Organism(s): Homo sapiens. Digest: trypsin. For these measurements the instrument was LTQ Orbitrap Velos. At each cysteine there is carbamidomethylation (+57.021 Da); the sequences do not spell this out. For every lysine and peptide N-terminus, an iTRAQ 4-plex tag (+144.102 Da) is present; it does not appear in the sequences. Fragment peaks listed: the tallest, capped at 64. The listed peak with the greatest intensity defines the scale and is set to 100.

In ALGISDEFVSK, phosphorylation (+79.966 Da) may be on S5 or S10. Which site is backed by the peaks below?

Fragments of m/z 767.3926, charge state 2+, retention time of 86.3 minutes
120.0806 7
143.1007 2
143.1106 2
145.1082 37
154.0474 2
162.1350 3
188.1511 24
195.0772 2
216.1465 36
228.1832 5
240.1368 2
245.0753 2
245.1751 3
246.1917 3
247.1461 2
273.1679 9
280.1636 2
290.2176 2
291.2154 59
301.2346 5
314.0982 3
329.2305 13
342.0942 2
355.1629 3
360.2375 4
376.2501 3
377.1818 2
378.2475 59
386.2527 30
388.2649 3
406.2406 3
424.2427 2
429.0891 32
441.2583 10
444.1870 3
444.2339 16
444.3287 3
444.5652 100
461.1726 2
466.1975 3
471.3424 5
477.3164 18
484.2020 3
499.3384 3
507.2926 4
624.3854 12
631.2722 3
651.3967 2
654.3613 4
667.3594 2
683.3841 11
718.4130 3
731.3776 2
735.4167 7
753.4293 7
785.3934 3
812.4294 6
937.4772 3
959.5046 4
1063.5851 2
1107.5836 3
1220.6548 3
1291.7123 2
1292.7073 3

Answer: S5 (ALGIS[Phospho]DEFVSK). What is seen for y2 at 378.2475, y3 at 477.3164 and y4 at 624.3854 fits S5 and does not fit S10.

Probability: 99%
Assigned peaks: Imm-F at 120.0806; cleaved tag at 145.1082; a1 at 188.1511; b1 at 216.1465; int(DE) at 245.0753; int(FV) at 247.1461; y1 at 291.2154; a2 at 301.2346; b2 at 329.2305; y2-H2O at 360.2375; y2 at 378.2475; b3 at 386.2527; a4 at 471.3424; y3 at 477.3164; b4 at 499.3384; y4 at 624.3854; b6-H3PO4 at 683.3841; prec-H3PO4^2 at 718.4130; y5-H2O at 735.4167; y5 at 753.4293; b7-H3PO4 at 812.4294; y7-H3PO4 at 937.4772; b8-H3PO4 at 959.5046; y9-H3PO4 at 1107.5836